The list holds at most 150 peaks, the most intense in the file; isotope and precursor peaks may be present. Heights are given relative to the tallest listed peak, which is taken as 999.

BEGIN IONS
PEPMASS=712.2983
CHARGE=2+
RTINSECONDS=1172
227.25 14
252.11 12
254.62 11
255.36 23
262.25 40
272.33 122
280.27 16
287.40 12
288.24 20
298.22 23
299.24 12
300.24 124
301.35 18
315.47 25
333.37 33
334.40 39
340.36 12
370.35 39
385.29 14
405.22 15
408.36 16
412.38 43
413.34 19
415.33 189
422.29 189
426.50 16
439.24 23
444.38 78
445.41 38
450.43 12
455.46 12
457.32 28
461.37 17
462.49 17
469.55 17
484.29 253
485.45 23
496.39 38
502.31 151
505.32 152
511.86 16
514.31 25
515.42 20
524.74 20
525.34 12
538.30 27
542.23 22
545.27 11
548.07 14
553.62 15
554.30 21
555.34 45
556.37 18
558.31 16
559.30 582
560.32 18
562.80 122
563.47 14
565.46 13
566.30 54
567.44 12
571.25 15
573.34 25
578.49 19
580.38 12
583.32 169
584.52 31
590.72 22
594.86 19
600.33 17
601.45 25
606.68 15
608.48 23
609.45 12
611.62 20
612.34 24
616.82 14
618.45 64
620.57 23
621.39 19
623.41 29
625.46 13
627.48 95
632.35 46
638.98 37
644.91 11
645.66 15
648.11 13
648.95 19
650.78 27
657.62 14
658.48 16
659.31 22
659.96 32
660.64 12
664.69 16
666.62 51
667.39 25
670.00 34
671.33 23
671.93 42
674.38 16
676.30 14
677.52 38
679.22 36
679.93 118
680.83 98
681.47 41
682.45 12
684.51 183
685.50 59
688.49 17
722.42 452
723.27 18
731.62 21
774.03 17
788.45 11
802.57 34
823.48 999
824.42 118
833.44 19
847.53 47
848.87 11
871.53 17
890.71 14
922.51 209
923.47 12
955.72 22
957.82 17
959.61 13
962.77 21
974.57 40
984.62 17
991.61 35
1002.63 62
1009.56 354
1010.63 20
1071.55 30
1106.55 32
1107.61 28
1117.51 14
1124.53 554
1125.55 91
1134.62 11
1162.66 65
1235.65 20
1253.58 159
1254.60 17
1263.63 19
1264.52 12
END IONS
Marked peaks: 262.25 y2 +SR, 422.29 y3 +C[Carbamidomethyl], 559.30 y4 +H, 722.42 y5 +Y, 823.48 y6 +T, 922.51 y7 +V, 1009.56 y8 +S, 505.32 y8 2+, 1124.53 y9 +D, 562.80 y9 2+, 1253.58 y10 +E, 627.48 y10 2+, 300.24 b2 +[Carbamidomethyl]-LE, 415.33 b3 +D, 502.31 b4 +S, 601.45 b5 +V, 1002.63 b8 +TYH, 1162.66 b9 +C[Carbamidomethyl], 991.61 y8-H2O, 1106.55 y9-H2O, 1235.65 y10-H2O, 484.29 b4-H2O, 583.32 b5-H2O, 684.51 b6-H2O, 847.53 b7-H2O, 272.33 a2, 974.57 a8, 485.45 b4-H2O iso1, 560.32 y4 iso1, 584.52 b5-H2O iso1, 685.50 b6-H2O iso1, 723.27 y5 iso1, 824.42 y6 iso1, 923.47 y7 iso1, 1010.63 y8 iso1, 1125.55 y9 iso1, 1254.60 y10 iso1
Matches:
1) [Carbamidomethyl]-LEDSVTYHC[Carbamidomethyl]SR | 0.85
Theoretical neutral mass: 1422.6198 Da | Error: -26.5 ppm | Matched intensity: 69% | From protein: Complement factor B (CFB, P00751) | Protein's organism: Homo sapiens | Neutral mass: 1422.582 Da | Order not shown by the fragments: S10-R11

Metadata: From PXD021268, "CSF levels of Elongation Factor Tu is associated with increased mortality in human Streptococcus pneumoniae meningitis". Origin (species): Homo sapiens. Recorded for this sample: material: cerebrospinal fluid; clinical group: pneumococcal meningitis; time: hospital admission, before antibiotics. The proteins underwent trypsin digestion. Precursors were fragmented using CID; instrument: LTQ Orbitrap. Fragment masses are of low resolution, good to about 0.5 m/z.